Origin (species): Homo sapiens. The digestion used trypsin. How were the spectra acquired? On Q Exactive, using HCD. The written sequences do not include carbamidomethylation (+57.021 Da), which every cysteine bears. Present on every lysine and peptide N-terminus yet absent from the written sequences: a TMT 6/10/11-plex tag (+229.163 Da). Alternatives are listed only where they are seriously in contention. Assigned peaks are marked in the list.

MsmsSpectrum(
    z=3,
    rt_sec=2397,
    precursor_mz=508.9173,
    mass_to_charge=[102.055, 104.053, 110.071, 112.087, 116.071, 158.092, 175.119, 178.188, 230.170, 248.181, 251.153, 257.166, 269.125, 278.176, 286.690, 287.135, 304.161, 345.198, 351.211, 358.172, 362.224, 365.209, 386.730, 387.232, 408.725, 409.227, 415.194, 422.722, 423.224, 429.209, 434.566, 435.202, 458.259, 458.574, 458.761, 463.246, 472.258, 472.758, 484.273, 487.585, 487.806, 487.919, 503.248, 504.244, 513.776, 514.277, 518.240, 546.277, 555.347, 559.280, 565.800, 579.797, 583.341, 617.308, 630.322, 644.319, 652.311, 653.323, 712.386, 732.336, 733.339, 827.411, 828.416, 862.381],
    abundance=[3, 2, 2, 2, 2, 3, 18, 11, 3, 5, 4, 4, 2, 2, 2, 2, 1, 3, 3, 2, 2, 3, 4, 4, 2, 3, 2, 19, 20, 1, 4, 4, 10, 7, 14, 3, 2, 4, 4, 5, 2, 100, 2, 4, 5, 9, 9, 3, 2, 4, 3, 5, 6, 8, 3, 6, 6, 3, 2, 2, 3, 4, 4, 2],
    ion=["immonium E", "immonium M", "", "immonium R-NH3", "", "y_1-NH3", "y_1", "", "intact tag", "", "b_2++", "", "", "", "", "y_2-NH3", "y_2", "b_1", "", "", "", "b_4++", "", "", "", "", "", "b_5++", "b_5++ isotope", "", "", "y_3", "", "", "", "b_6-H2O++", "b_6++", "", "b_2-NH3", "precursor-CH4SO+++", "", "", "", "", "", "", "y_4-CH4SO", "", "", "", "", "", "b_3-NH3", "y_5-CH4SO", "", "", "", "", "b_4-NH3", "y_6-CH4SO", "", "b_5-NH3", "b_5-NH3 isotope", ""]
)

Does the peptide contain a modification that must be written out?
Yep: oxidation on M7.

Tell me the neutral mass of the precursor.
The value is 1523.730 Da, the product of (m/z − 1.00728) and 3.

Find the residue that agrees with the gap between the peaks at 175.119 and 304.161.
The spacing of 129.042 matches glutamate (E), whose residue mass is 129.043.

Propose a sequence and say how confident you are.
1. DRVEDVM(+15.99)MER | 0.95

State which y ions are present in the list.
y1, y2 and y3.

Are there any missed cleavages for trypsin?
Total missed: 1 (after R2).